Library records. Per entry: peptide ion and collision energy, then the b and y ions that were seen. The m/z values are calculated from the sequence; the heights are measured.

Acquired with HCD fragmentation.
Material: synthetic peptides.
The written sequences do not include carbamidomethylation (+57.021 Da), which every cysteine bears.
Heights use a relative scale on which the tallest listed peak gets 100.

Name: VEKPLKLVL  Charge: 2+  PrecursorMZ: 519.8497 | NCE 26
• 132.102=62 = y1
• 229.118=38 = b2
• 231.170=24 = y2
• 405.794=67 = y7^2
• 454.302=46 = b8^2
• 682.486=100 = y6
• 808.529=30 = b7
• 810.581=28 = y7

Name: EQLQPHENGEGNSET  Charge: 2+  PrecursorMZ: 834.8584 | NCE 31
• 120.066=13 = y1
• 249.108=7 = y2
• 258.108=100 = b2
• 371.193=30 = b3
• 499.251=10 = b4
• 507.205=3 = y5
• 649.766=3 = y12^2
• 667.292=4 = b12^2
• 693.269=15 = y7
• 710.808=6 = b13^2
• 733.363=8 = b6
• 807.312=11 = y8
• 862.405=12 = b7
• 936.354=5 = y9
• 976.448=14 = b8
• 1073.413=18 = y10
• 1162.512=30 = b10
• 1170.466=80 = y11
• 1219.534=15 = b11
• 1298.524=9 = y12
• 1333.577=22 = b12
• 1411.608=13 = y13
• 1420.609=8 = b13
• 1549.651=2 = b14

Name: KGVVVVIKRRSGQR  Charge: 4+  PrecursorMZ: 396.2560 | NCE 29
• 175.119=3 = y1
• 186.124=1 = b2
• 360.199=1 = y3
• 367.232=1 = y9^3
• 384.261=1 = b4
• 400.255=3 = y10^3
• 433.277=10 = y11^3
• 444.268=1 = y7^2
• 447.231=1 = y4
• 466.300=9 = y12^3
• 485.307=100 = y13^3
• 500.810=1 = y8^2
• 550.344=2 = y9^2
• 599.878=3 = y10^2
• 649.412=3 = y11^2